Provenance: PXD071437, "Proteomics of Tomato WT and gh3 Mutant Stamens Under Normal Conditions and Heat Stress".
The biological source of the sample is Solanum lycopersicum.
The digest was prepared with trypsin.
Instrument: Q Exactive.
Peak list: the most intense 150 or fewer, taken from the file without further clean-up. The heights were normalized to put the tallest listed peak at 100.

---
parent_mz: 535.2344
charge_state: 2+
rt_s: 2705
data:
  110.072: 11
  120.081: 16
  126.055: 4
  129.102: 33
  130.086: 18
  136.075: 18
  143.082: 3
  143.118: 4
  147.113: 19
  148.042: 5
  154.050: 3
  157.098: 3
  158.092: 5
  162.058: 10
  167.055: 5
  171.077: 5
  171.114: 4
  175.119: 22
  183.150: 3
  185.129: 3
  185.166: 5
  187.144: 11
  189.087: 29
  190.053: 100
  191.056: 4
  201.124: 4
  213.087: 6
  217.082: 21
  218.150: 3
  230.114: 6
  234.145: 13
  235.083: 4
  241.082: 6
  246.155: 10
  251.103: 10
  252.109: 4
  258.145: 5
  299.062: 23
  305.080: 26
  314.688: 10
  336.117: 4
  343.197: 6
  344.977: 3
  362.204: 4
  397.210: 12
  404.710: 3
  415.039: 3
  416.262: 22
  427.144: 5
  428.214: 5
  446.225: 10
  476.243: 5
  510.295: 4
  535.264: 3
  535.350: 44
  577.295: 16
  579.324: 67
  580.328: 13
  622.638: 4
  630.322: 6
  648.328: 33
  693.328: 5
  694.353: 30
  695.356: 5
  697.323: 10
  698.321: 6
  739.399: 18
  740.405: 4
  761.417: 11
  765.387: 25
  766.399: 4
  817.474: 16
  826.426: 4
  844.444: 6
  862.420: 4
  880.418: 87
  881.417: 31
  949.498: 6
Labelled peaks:
y1+ +R: 175.12
y2+ +A: 246.16
y4+ +GI: 416.26
y5+ +Y: 579.32
y6+ +D: 694.35
y7+ +A: 765.39
y8+ +D: 880.42
b1+ +[Acetyl]-M[Oxidation]: 190.05
b2+ +D: 305.08
y1-NH3+: 158.09
b2-CH4SO+: 241.08
b4-CH4SO+: 427.14
a1+: 162.06
internal GI-CO: 143.12
internal GI: 171.11
internal IA: 185.13
internal DYG: 336.12
imm(Y): 136.08
b1+ 13C: 191.06
y5+ 13C: 580.33
y6+ 13C: 695.36
y8+ 13C: 881.42
Hits:
1. [Acetyl]-M[Oxidation]DADYGIAR 99%
Mods: acetylation on the N-terminus and oxidation on M1
Error: -0.3 ppm
Share of listed intensity explained: 48%
Backbone bonds with an ion: 7 of 8
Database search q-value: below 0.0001
Order taken from the database: G6-I7
Apparently also in the isolation window: TTKDPISTLATNGASK/3 at m/z 535.62, with y1+ 147.11, y2+ 234.15, y4+ 362.20, b4+ 446.23, y5+ 476.24, y6+ 577.30, y7+ 648.33, y8+ 761.42, b8+ 844.44, y10+ 949.50